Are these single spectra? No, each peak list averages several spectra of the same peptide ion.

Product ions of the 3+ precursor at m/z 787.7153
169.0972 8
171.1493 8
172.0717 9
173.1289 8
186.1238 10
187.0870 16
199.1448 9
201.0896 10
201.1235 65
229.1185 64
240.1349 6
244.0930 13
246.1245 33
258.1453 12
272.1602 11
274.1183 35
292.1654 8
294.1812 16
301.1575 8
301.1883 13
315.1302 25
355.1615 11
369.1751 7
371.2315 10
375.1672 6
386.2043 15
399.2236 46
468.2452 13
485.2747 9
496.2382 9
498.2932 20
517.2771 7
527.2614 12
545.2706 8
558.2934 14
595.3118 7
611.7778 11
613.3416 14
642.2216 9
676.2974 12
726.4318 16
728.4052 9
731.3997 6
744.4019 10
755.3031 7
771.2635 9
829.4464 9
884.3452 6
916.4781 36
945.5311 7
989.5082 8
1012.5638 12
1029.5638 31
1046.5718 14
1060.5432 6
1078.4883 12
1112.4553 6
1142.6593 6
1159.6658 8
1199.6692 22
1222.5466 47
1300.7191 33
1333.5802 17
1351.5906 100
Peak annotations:
ion	m/z
a2	201.1235
b2	229.1185
internal-PAA	240.1349
a3	272.1602
internal-AEN	315.1302
internal-PAAD	355.1615
a4	371.2315
b4	399.2236
internal-PAADI	468.2452
b5	498.2932
y10++	676.2974
y4	771.2635
y5	884.3452
y7	1112.4553
y10-H2O	1333.5802
y10	1351.5906
Assignment: DIAVVVAENVPAADILSEC(gsh)K - 90%
Elemental formula: C99H165N25O37S2
Monoisotopic mass: 2360.1240 Da
Share of listed intensity explained: 39%
Protein: Phenylalanine--tRNA ligase beta subunit (pheT, P07395)
Protein positions: 709-728
Taxon: Escherichia coli
Residues the ladder does not order: D1-I2, A3-V4, V6-V10, P11-A13, D14-I15, S17-K20

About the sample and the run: The sample analysed here came from Escherichia coli. Fragmentation | HCD.